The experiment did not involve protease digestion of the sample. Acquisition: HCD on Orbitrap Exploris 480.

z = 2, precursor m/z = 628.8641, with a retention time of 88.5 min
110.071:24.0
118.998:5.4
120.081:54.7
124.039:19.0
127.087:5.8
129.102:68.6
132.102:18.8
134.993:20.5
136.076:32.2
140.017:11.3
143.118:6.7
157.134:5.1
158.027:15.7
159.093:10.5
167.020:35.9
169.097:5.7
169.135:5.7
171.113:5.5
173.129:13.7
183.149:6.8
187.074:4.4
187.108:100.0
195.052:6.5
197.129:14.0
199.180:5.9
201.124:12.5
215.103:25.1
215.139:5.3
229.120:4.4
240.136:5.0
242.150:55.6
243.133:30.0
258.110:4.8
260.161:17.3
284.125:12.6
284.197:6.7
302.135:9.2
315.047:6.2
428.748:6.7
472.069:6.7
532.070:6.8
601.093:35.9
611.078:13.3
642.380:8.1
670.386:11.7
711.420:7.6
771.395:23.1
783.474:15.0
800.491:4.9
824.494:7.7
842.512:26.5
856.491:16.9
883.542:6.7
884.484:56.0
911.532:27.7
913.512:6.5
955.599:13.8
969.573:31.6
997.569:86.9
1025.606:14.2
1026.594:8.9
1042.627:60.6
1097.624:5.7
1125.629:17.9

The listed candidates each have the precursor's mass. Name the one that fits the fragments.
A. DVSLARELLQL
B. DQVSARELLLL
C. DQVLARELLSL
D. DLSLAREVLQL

(A)
b and y ions matched in the spectrum: 11 for A, 2 for B, 2 for C and 6 for D.

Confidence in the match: 99%
Explained peaks: y(1) 132.102; internal-SL-CO 173.129; a(2) 187.108; internal-SL 201.124; b(2) 215.103; y(2)-H2O 242.150; y(2)-NH3 243.133; y(2) 260.161; b(3)-H2O 284.125; b(3) 302.135; b(7) 771.395; y(7)-H2O 824.494; y(7) 842.512; a(8) 856.491; b(8) 884.484; y(8) 955.599; a(9) 969.573; b(9) 997.569; y(9)-NH3 1025.606; y(9) 1042.627; b(10) 1125.629